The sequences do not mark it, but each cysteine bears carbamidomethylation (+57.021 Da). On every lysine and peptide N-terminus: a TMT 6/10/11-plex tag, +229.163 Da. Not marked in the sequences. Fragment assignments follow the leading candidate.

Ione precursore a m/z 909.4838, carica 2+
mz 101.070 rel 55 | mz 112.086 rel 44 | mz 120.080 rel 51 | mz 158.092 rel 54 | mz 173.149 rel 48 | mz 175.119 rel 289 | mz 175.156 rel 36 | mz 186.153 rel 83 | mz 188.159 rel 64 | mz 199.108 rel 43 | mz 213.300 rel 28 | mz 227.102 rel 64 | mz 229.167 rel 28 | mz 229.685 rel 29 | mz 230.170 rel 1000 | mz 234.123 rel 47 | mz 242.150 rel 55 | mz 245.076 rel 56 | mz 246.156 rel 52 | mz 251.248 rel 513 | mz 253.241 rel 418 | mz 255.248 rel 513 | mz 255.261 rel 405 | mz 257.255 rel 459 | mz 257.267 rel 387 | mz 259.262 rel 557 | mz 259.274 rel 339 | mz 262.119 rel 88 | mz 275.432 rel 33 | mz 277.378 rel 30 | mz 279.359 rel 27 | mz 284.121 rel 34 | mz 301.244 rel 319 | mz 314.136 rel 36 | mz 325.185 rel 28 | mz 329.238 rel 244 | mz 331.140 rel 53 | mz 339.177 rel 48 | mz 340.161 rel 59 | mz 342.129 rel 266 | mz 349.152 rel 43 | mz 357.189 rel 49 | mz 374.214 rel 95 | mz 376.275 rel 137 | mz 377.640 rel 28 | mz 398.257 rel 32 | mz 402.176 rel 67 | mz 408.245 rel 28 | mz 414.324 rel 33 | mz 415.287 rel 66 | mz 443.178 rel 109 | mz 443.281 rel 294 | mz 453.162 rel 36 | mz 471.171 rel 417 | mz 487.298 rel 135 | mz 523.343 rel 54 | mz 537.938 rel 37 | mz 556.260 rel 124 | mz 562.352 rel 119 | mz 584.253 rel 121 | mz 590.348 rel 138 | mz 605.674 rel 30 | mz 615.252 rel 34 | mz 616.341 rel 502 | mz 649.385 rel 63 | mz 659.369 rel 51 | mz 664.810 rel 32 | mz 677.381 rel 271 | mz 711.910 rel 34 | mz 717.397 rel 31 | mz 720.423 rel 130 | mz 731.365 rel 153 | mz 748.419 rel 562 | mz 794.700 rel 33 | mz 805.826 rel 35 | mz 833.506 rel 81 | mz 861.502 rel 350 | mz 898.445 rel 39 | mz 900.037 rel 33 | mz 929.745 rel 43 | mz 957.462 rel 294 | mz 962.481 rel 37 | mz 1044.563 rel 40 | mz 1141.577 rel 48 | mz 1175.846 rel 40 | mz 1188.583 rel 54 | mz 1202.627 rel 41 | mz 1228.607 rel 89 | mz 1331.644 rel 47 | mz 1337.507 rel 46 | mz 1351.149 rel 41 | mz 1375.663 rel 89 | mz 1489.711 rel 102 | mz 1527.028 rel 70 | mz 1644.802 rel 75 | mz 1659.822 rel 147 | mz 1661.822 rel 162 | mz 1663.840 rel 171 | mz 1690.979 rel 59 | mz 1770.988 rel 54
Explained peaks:
mz,ion
175.119,y1 +R
246.156,y2 +A
374.214,y3 +Q
487.298,y4 +I
616.341,y5 +E
731.365,y6 +D
957.462,y8 +PE
1141.577,y10 +AL
1228.607,y11 +S
1489.711,y13 +NF
329.238,b1 +V
443.281,b2 +N
590.348,b3 +F
677.381,b4 +S
748.419,b5 +A
861.502,b6 +L
1202.627,b9 +PED
158.092,y1-NH3
357.189,y3-NH3
659.369,b4-H2O
301.244,a1
415.287,a2
562.352,a3
649.385,a4
720.423,a5
833.506,a6
331.140,int(NFS-H2O)
342.129,int(PED)
349.152,int(NFS)
471.171,int(PEDE)
584.253,int(PEDEI)
101.070,Imm-Q
112.086,Imm-R-NH3
120.080,Imm-F
230.170,whole tag
Top hit: VNFSALPEDEIQAR
Reliability: 0.99
Modifications: only the fixed ones
Formula: C77[13C]4H129N20[15N]O26
Theoretical neutral mass: 1816.9522 Da
Cleavages seen: 12 of 13
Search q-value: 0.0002
Protein match: Fibronectin type-III domain-containing protein (MGAL_10B055129, A0A8B6G6C6)
Species: Mytilus galloprovincialis
Precursor neutral mass: 1816.953 Da
Order not shown by the fragments: P7-E8

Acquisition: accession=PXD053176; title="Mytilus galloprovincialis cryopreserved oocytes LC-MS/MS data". Taxon: Mytilus galloprovincialis. Sample details: material: oocytes; multiplexed conditions: seawater control, DMSO 1.5 M, ethylene glycol 1.5 M, each cryoprotectant with flash freezing or monitored slow freezing; fraction: 3. The peptides result from digestion with trypsin. Tandem mass spectra were obtained on LTQ Orbitrap Elite.